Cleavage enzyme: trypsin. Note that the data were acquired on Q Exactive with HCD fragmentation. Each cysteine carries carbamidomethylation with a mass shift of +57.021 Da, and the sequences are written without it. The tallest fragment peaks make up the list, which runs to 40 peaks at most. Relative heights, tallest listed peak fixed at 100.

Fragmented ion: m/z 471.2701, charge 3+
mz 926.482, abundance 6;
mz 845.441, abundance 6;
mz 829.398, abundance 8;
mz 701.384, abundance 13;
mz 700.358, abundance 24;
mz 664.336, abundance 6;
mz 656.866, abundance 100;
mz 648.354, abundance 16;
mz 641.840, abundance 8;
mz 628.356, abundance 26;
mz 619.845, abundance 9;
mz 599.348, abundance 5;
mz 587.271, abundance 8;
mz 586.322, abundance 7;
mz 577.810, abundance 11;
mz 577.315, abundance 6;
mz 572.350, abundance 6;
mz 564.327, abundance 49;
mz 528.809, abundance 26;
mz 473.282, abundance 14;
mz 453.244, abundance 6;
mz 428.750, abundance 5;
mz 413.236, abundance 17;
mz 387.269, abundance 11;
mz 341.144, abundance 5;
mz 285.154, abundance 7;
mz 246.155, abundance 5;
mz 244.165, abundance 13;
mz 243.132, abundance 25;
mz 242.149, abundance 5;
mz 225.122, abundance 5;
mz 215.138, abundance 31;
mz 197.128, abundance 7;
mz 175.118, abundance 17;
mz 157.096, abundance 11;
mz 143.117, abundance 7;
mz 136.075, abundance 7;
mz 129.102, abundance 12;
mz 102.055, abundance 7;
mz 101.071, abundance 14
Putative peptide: VGQALSTRPDLVR
Posterior probability: 0.99
PTMs: none
Chemical formula: C60H106N20O19
Mass error: -4.1 ppm
Matched intensity: 54%
Backbone bonds with an ion: 8 of 12
Observed mass: 1410.788 Da
Matched peaks:
- 101.071: Imm-Q
- 129.102: a2
- 157.096: b2
- 175.118: y1
- 285.154: b3
- 387.269: y3
- 428.750: y7++
- 528.809: y9++
- 564.327: y10++
- 599.348: y5
- 619.845: y11-NH3++
- 628.356: y11++
- 648.354: y12-NH3++
- 656.866: y12++